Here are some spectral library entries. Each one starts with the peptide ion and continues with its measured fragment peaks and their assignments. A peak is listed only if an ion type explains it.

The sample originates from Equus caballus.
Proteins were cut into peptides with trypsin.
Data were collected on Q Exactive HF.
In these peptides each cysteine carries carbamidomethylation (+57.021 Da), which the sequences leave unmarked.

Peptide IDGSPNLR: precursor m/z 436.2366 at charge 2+
175.12 : 579 <y1> / 201.12 : 138 <a2> / 212.10 : 179 <int PN> / 229.12 : 123 <b2> / 499.30 : 293 <y4> /
643.35 : 999 <y6> / 740.37 : 87 <y7-H2O> / 758.38 : 464 <y7>
How sure: probable, 95%

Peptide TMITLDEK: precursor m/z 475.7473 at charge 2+
130.09 : 590 <y1-NH3> / 147.11 : 541 <y1> / 205.10 : 999 <a2> / 233.10 : 285 <b2> / 258.15 : 455 <y2-H2O> /
276.16 : 483 <y2> / 312.16 : 297 <int TLD-H2O> / 330.17 : 164 <int TLD> / 391.18 : 260 <y3> / 504.27 : 91 <y4> /
605.31 : 464 <y5> / 718.40 : 491 <y6>
How sure: confident, 99%